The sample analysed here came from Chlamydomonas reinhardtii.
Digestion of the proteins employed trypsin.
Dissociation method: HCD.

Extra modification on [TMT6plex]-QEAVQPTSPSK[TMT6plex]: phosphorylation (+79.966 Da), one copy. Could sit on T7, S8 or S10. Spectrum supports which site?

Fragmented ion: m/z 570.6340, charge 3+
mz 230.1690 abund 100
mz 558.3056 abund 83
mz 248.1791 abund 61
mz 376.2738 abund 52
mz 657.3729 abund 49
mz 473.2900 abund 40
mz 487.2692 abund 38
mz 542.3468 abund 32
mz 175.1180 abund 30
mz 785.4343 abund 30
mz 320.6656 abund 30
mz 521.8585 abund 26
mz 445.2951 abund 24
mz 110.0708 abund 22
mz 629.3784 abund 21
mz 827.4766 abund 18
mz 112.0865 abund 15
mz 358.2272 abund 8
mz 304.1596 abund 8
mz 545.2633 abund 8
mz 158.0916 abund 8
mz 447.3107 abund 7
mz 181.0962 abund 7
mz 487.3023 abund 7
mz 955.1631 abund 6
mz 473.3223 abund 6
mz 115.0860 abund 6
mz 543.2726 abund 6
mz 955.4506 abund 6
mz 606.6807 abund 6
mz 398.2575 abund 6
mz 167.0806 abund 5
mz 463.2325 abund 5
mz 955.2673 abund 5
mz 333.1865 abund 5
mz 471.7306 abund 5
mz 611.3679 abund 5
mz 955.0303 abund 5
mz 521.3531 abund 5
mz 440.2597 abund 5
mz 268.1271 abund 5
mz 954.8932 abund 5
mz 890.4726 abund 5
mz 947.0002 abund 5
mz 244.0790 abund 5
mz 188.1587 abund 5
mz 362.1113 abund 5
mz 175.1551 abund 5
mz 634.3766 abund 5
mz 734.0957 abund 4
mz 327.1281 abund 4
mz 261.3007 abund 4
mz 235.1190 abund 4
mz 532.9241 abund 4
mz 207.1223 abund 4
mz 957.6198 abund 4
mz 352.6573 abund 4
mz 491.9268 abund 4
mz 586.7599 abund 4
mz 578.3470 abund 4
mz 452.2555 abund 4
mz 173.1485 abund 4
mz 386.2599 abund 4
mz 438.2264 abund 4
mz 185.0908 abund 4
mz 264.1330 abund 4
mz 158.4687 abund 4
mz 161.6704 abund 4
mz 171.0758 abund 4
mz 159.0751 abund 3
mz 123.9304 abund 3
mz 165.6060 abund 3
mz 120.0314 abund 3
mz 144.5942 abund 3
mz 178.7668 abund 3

ion(s): y3^2 at 320.6656 and y2 at 543.2726 | fits: S10 | does not fit: S8. Checked against y3^2 at 320.6656 and y2 at 543.2726: S10 fits, no fit for T7. The answer is S10, corresponding to [TMT6plex]-QEAVQPTSPS[Phospho]K[TMT6plex].

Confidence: very high, 99%
Ions assigned: whole tag = 230.1690; b3 = 558.3056; y1 = 376.2738; b4 = 657.3729; b2 = 487.2692; y3-98 = 542.3468; b5 = 785.4343; y3^2 = 320.6656; y2-98 = 445.2951; y4-98 = 629.3784; y6-98 = 827.4766; b1 = 358.2272; y2 = 543.2726; internal SP-18 = 167.0806; y6^2 = 463.2325; internal SP = 185.0908